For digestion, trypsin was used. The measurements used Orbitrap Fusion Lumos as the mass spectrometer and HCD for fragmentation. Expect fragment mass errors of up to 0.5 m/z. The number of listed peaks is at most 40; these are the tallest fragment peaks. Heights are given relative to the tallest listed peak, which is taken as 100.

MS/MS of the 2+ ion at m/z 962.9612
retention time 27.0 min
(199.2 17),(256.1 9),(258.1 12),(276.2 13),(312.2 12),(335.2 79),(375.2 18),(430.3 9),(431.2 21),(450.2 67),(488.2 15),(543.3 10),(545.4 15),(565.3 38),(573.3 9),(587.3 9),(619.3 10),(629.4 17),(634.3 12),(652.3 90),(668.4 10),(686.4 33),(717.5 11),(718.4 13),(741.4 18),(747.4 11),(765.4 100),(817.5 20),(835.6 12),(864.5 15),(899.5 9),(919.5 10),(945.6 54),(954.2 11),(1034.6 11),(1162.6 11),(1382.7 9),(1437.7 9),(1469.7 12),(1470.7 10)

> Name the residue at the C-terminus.
That is lysine (K).

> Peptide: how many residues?
Length: 19 residues.

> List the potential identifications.
AALEASGYKDSDGDGIVEK
Assignment confidence: 99%

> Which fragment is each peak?
* 256.1 = b3
* 258.1 = y2-H2O
* 276.2 = y2
* 375.2 = y3
* 488.2 = y4
* 543.3 = b6
* 545.4 = y5
* 717.5 = y7
* 835.6 = y16^2
* 919.5 = y9
* 954.2 = parent-H2O^2
* 1034.6 = y10
* 1162.6 = y11
* 1382.7 = y13
* 1437.7 = b15
* 1469.7 = y14
* 1470.7 = y14 13C

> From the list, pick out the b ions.
b3, b6 and b15.